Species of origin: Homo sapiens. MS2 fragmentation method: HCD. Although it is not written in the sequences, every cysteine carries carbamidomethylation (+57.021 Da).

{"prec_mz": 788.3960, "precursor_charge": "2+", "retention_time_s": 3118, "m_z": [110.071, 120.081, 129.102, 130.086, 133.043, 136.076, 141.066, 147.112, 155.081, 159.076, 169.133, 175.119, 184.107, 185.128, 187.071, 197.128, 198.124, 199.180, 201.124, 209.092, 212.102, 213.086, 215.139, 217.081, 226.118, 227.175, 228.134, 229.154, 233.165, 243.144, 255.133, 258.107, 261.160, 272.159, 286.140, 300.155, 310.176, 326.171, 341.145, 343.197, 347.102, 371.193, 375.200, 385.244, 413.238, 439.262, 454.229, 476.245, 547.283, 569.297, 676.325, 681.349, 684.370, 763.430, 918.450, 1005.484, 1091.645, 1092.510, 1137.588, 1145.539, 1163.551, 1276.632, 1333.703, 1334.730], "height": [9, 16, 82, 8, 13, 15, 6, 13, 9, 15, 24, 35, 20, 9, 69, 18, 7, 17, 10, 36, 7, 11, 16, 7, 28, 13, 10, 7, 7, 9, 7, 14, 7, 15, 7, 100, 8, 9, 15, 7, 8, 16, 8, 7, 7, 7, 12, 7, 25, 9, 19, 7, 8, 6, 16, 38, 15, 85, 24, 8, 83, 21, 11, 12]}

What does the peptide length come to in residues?
Peptide length = 15 residues.

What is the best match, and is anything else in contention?
GELLASSELEATAER
Posterior probability: 99%
Close rivals: none

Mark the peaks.
m/z 175.119: y1
m/z 375.200: y3
m/z 476.245: y4
m/z 547.283: y5
m/z 676.325: y6
m/z 918.450: y8
m/z 1005.484: y9
m/z 1092.510: y10
m/z 1163.551: y11
m/z 1276.632: y12
m/z 187.071: b2
m/z 300.155: b3
m/z 413.238: b4
m/z 1145.539: y11-18
m/z 159.076: a2
m/z 272.159: a3
m/z 385.244: a4
m/z 185.128: internal-LA
m/z 199.180: internal-LL-28
m/z 217.081: internal-SE
m/z 227.175: internal-LL